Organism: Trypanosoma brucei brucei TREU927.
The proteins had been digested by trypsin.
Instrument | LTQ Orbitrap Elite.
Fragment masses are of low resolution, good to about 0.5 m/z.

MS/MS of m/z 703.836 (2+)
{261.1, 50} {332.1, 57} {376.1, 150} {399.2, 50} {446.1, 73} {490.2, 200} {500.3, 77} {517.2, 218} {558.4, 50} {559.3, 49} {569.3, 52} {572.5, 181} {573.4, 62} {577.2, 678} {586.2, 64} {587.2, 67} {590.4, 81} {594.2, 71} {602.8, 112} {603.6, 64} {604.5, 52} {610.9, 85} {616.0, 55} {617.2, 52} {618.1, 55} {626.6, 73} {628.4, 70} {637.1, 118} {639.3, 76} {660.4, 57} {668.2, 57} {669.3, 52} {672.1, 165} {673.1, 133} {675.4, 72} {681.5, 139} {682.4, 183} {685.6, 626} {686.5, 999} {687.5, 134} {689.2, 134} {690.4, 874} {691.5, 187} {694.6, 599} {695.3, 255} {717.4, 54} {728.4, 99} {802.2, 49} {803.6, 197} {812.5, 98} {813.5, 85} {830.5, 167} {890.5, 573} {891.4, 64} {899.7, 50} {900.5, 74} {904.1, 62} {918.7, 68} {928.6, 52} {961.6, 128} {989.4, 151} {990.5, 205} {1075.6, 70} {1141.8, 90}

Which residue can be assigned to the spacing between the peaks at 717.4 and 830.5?
It works out to 113.1, which fits leucine or isoleucine (L/I) (residue mass 113.1).

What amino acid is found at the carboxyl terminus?
Arginine, written R.

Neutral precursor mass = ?
That works out to 1405.657 Da: (m/z − 1.00728) × 2.

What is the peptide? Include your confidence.
AMENASILSNGGSR (confidence 99%)

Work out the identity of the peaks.
b3 (332.1), y4 (376.1), b4 (446.1), y5 (490.2), b5-17 (500.3), b5 (517.2), y6 (577.2), b6-18 (586.2), b6-17 (587.2), y12(2+) (602.8), y7 (690.4), y7+i (691.5), precursor-18(2+) (694.6), b7 (717.4), y8 (803.6), b8-18 (812.5), b8 (830.5), y9 (890.5), y9+i (891.4), b9-17 (900.5), y10 (961.6), y11 (1075.6)